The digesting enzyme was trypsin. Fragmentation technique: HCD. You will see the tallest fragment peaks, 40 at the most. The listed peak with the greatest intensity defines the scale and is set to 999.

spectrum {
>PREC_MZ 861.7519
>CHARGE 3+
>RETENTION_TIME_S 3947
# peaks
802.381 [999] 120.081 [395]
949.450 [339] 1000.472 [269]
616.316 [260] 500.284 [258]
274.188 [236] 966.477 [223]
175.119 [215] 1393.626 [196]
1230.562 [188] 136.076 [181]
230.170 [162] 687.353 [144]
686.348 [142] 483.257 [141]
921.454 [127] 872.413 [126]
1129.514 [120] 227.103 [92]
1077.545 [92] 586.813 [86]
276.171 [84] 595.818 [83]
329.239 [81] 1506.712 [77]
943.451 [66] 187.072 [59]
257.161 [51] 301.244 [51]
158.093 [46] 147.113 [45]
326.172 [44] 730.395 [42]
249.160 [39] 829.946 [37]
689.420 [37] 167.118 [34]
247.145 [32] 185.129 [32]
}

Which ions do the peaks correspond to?
175.119 = y1+, 274.188 = y2+, 500.284 = y4+, 686.348 = y6+, 872.413 = y8+, 943.451 = y9+, 1000.472 = y10+, 1129.514 = y11+, 1230.562 = y12+, 1393.626 = y13+, 1506.712 = y14+, 1077.545 = b8+, 595.818 = b9++, 949.450 = b16++, 158.093 = y1-NH3+, 257.161 = y2-NH3+, 483.257 = y4-NH3+, 586.813 = b9-H2O++, 187.072 = internal-DA, 227.103 = internal-EP, 326.172 = internal-PEV, 120.081 = imm F, 136.076 = imm Y, 230.170 = whole tag

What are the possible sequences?
  VGDDADFK(+229.16)IYTEGAGEGEPEVR (prob. 99%)

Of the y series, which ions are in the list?
y1, y2, y4, y6, y8, y9, y10, y11, y12, y13 and y14.

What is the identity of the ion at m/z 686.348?
The peak at m/z 686.348 is assigned to y6+, which represents the last 6 residues (GEPEVR), charge 1+.